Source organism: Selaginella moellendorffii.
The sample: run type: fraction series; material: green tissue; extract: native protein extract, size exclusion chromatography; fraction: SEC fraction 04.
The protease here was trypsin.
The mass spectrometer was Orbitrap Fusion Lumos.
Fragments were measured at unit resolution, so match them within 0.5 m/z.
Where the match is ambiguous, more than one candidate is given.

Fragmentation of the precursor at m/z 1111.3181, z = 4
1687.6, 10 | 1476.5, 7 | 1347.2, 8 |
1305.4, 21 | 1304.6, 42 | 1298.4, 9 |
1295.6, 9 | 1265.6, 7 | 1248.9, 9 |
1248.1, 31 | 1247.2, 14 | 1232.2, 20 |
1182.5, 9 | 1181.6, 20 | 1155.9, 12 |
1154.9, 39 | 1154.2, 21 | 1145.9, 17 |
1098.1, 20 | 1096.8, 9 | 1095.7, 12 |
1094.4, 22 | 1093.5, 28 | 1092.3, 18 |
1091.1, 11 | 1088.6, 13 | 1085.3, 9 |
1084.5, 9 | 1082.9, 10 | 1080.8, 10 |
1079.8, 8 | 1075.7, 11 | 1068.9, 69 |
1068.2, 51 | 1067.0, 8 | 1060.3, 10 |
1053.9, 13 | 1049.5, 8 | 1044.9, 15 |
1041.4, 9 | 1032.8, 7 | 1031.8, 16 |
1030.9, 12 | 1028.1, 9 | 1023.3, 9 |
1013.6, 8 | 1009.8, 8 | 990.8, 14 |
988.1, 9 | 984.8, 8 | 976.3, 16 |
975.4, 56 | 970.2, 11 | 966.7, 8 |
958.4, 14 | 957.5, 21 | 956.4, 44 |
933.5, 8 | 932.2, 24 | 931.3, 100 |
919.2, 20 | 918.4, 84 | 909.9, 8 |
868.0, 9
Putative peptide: RPASNM[+15.9949]DPYVVTSMIAETTILWNPPTETENVVKPINKPTA isolated at M+1 (prob. 0.20); else RPASNMDPYVVTSM[+15.9949]IAETTILWNPPTETEN[+0.9840]VVKPINKPTA (prob. 0.10); else RPASNM[+15.9949]DPYVVTSMIAETTILWN[+0.9840]PPTETENVVKPINKPTA (prob. 0.05); else RPASNM[+15.9949]DPYVVTSMIAETTILWNPPTETEN[+0.9840]VVKPINKPTA (prob. 0.05)
Precursor neutral mass: 4441.243 Da (M+1 peak)
Peak identities (best match): 918.4 = y17^2; 975.4 = y18^2; 1049.5 = y10-NH3; 1068.2 = y19^2; 1154.2 = b21^2; 1181.6 = y21^2; 1247.2 = b22^2; 1304.6 = b23^2; 1347.2 = y24^2